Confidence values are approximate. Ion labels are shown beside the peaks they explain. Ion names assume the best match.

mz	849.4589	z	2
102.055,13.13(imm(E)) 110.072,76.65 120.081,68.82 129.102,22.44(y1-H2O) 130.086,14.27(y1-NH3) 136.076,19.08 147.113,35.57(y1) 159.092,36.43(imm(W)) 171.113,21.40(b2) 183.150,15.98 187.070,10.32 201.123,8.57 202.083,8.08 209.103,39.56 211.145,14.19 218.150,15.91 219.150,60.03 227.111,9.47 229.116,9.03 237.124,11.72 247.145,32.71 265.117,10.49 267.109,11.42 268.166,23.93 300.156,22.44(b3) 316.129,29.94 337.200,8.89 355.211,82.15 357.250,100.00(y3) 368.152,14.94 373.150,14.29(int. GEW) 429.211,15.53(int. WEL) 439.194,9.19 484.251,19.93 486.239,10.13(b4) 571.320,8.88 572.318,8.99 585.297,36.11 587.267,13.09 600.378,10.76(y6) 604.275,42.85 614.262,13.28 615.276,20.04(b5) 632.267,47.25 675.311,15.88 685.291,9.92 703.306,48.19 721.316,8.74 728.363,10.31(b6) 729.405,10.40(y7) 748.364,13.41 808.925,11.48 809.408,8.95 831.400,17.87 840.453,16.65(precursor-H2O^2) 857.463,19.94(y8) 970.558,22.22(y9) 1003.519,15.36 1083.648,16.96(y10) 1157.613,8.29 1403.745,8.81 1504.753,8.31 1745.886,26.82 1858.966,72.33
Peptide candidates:
#1 IGEWELIQESGVPLK (prob. 99%)
PTMs: none
Chemical formula: C78H124N18O24
Calculated monoisotopic mass: 1696.9036 Da
Matched intensity: 29%
Backbone bonds with an ion: 10 of 14
Species: Rattus norvegicus

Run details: In terms of species, the sample is from Rattus norvegicus. Conditions of this sample: material: primary hippocampal neurons, immunoprecipitate; time: 10 days in vitro. Protease: trypsin. Measured on Q Exactive HF-X. Note that fragments of known charge are reported as if singly charged.